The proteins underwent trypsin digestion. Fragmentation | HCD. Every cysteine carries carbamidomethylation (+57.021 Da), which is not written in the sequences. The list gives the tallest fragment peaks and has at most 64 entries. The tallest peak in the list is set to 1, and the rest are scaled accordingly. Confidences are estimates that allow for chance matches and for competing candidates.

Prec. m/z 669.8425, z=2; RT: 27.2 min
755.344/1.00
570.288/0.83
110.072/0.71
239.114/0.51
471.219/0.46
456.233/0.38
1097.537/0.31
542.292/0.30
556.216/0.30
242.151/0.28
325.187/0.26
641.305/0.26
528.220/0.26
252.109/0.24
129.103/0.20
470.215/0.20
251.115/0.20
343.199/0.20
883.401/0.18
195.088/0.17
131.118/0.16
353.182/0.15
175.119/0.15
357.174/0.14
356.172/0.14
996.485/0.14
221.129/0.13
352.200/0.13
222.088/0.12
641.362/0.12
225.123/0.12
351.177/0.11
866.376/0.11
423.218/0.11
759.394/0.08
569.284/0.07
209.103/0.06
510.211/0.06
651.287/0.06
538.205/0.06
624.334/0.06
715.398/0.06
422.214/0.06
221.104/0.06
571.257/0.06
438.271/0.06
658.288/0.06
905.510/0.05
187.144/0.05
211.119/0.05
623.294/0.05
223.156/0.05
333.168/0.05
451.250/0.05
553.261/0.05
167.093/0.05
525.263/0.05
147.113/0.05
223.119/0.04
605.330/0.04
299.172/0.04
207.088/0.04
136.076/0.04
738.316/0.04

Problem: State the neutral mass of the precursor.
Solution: 1337.670 Da, the result of (m/z minus 1.00728) times 2.

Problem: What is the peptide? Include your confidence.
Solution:
- LQTLQPSDHGSR - almost certain

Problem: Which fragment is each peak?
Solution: 110.072 immonium H, 175.119 y1, 225.123 b2-NH3, 242.151 b2, 325.187 b3-H2O, 343.199 b3, 438.271 b4-H2O, 456.233 y4, 571.257 y5, 658.288 y6, 738.316 y7-NH3, 755.344 y7, 866.376 y8-NH3, 883.401 y8, 996.485 y9, 1097.537 y10

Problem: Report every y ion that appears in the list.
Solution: y1, y4, y5, y6, y7, y8, y9 and y10.

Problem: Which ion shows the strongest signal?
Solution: At m/z 755.344 the ion is y7, which denotes the last 7 residues (PSDHGSR), charge 1+.